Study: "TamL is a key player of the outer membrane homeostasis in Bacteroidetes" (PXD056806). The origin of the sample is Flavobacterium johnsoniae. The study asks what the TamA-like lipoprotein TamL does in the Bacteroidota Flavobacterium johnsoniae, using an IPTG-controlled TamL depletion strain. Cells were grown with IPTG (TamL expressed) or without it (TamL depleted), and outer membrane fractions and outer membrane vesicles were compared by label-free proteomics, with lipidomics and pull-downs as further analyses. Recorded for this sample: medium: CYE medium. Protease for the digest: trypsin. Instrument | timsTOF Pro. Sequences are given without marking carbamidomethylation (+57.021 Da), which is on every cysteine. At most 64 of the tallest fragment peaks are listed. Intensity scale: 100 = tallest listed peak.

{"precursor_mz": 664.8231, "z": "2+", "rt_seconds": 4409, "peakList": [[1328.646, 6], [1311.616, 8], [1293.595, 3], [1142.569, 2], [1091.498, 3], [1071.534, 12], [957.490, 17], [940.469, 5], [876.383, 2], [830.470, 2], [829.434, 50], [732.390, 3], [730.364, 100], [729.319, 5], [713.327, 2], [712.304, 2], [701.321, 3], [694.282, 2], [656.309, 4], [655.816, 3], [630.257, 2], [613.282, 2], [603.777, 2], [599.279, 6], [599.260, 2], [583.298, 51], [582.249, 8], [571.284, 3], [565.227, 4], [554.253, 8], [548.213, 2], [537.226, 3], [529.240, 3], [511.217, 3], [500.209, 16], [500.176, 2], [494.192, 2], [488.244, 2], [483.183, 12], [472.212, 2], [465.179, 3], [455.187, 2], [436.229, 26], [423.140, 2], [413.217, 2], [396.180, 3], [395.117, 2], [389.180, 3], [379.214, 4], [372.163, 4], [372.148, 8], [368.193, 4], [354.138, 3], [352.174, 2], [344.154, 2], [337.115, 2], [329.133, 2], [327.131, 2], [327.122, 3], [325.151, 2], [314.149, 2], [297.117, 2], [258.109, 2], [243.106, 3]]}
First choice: ADANQVFFGFGR
Estimated confidence: confident
Next best: -
Elemental formula: C61H85N17O17
Precursor error: +0.5 ppm
Backbone bonds with an ion: 7 of 11
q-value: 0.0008
Taxon: Flavobacterium johnsoniae
Precursor neutral mass: 1327.632 Da
Cleavage: one end was not made by the enzyme
Fragment matches:
436.229 → y4
583.298 → y5
730.364 → y6
829.434 → y7
957.490 → y8
1071.534 → y9
1142.569 → y10
258.109 → b3
372.148 → b4
500.209 → b5
599.279 → b6
940.469 → y8-NH3
354.138 → b4-H2O
483.183 → b5-NH3
582.249 → b6-NH3
729.319 → b7-NH3
876.383 → b8-NH3
344.154 → a4
472.212 → a5
571.284 → a6
655.816 → parent-H2O++
656.309 → parent-NH3++
413.217 → int. ANQV